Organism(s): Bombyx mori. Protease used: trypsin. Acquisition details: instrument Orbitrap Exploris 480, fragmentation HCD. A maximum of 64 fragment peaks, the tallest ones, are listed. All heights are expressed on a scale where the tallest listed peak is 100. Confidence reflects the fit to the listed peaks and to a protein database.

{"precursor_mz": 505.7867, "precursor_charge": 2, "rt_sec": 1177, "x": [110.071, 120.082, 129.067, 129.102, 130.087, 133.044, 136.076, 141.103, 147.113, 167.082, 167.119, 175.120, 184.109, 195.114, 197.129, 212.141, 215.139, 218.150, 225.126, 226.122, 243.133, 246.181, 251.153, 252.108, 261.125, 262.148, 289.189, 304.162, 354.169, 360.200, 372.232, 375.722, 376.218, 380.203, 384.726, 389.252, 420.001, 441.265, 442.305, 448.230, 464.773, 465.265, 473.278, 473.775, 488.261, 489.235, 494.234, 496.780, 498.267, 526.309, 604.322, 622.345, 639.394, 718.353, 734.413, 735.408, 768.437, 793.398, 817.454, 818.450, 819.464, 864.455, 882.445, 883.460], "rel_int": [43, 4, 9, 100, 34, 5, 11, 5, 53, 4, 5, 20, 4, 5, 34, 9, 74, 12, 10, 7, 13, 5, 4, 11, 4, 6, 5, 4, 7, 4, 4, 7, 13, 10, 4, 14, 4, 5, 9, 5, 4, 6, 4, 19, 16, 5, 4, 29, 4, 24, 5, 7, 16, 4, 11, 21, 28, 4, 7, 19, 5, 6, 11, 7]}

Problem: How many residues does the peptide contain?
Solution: 8 residues.

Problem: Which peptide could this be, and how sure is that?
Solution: EIELHNKK
Confidence: 0.99

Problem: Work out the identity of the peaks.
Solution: 110.071 [Imm-H]; 129.102 [y1-H2O]; 130.087 [y1-NH3]; 147.113 [y1]; 215.139 [a2]; 225.126 [b2-H2O]; 243.133 [b2]; 251.153 [internal LH]; 252.108 [internal HN]; 354.169 [b3-H2O]; 375.722 [y6-H2O 2+]; 380.203 [internal HNK]; 384.726 [y6 2+]; 389.252 [y3]; 441.265 [y7 2+]; 494.234 [internal ELHN]; 496.780 [prec-H2O 2+]; 526.309 [y4]; 639.394 [y5]; 718.353 [b6-H2O]; 768.437 [y6]; 864.455 [b7]